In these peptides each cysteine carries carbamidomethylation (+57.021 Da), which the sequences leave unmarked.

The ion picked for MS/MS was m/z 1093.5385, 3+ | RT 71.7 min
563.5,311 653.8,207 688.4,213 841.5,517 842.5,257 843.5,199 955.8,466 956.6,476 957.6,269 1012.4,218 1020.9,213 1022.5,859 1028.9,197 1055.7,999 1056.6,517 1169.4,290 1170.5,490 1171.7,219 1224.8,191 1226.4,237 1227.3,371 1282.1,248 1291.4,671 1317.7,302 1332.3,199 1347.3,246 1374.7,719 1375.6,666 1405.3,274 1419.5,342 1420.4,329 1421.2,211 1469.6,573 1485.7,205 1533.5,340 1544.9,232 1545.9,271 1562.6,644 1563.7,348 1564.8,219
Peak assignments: 563.5 is y4+; 841.5 is y6+ +YD; 956.6 is y7+ +D; 1170.5 is y9+ +DV; 1317.7 is y10+ +F; 1374.7 is y11+ +G; 1562.6 is y13+ +GM; 955.8 is y16++ +FSL; 1012.4 is y17++ +L; 1227.3 is y21++; 1291.4 is y22++ +Q; 1469.6 is y25++ +ENI; 1533.5 is y26++ +K; 1022.5 is y26+++; 1282.1 is y22-H2O++; 1055.7 is y8+ or y18++; 1169.4 is b10+ or y20++; 842.5 is y6+ M+1; 957.6 is y7+ M+1; 1171.7 is y9+ M+1; 1375.6 is y11+ M+1; 1563.7 is y13+ M+1
Top hit: NVKENIQDN[+0.9840]ISLFSLGMGFDVDYDFLKR 0.40; else NVKENIQ[+0.9840]DNISLFSLGMGFDVDYDFLKR 0.10; else NVKEN[+0.9840]IQDNISLFSLGMGFDVDYDFLKR 0.10

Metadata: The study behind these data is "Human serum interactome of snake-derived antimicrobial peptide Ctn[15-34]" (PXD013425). The sample was obtained from Homo sapiens. Protease for the digest: trypsin. Peptides were fragmented with CID and the spectra were recorded on LTQ Orbitrap Velos. Fragment tolerance: 0.5 m/z.